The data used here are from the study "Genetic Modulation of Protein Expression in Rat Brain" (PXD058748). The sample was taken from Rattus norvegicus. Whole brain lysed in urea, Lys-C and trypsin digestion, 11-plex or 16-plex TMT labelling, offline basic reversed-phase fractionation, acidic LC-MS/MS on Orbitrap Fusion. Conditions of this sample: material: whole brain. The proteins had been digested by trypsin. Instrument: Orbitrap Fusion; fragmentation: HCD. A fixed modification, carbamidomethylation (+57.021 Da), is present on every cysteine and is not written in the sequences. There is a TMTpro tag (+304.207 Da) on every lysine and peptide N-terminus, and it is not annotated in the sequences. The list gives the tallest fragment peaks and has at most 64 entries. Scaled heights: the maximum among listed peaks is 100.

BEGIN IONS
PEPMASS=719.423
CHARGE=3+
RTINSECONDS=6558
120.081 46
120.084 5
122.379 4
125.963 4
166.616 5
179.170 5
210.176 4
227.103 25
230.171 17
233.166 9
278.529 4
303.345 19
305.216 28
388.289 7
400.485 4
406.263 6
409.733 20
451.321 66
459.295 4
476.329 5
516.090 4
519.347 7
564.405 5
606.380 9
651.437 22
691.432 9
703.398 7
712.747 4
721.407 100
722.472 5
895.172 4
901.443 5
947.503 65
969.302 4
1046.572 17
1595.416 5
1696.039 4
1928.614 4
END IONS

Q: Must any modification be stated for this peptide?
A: None.

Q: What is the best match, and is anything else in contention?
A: TISDPEVFLQASLK
Posterior probability: 99%

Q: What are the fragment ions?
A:
imm(F) 120.081
internal PE 227.103
cleaved tag 305.216
b1 406.263
y1 451.321
b2 519.347
y2 564.405
b3 606.380
y3 651.437
b4-H2O 703.398
b4 721.407
y4 722.472
b6 947.503
b7 1046.572

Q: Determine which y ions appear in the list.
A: y1, y2, y3 and y4.

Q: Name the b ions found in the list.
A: b1, b2, b3, b4, b6 and b7.

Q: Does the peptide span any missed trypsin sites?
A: Zero.